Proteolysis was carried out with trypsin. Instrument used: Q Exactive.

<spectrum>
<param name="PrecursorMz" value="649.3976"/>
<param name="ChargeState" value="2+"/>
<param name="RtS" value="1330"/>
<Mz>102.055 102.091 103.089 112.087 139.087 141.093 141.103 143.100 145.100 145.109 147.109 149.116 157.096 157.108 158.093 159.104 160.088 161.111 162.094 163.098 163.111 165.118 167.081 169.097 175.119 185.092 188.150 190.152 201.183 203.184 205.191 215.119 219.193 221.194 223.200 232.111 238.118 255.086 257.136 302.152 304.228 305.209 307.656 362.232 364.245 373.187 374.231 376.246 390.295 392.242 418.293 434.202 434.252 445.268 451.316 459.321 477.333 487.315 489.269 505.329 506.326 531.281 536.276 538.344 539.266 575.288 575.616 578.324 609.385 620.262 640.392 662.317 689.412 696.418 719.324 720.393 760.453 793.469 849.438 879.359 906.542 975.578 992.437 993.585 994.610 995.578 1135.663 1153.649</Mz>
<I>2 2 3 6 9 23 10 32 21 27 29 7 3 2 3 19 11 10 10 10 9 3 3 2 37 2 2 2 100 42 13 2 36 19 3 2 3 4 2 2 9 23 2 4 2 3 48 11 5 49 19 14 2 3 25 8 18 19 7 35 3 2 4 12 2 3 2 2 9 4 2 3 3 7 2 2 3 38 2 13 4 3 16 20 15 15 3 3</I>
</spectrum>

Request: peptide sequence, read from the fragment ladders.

Precursor at m/z 649.3976 and 2+, hence neutral mass 1296.781 Da.

Start at 19.018 (water plus a proton) and follow the y series from the C-terminus:
y1 451.316: +432.298 = K(+304.21)
y2 538.344: +87.028 = S
y3 609.385: +71.041 = A
y4 696.418: +87.033 = S
y5 793.469: +97.051 = P
y6 906.542: +113.073 = L/I
From the last y ion to the whole peptide (MH+): 391.25 = S with the terminal +304.21

b series, N-terminal end first, starting from the mass of a proton (1.007):
b1 392.242: +391.235 = S with the terminal +304.21
b2 505.329: +113.087 = L/I
b4 689.412: +184.083 = a gap (could be P + S, in either order)
b5 760.453: +71.041 = A
Gap from the last b ion to MH+ - H2O: 519.32 = a gap (could be K(+304.21) + S, in either order)

matched_peptide = (itraq8)-SLPSASK(itraq8); calculated_mass = 1296.786 Da. The mass differences alone cannot distinguish L from I.

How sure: near certain
Peak annotations: whole tag = 305.209; a1 = 364.245; b1 = 392.242; y6-NH3++ = 445.268; y1 = 451.316; a2 = 477.333; b2-H2O = 487.315; b2 = 505.329; y2 = 538.344; y3 = 609.385; prec-H2O++ = 640.392; b4 = 689.412; y4 = 696.418; b5 = 760.453; y5 = 793.469; y6 = 906.542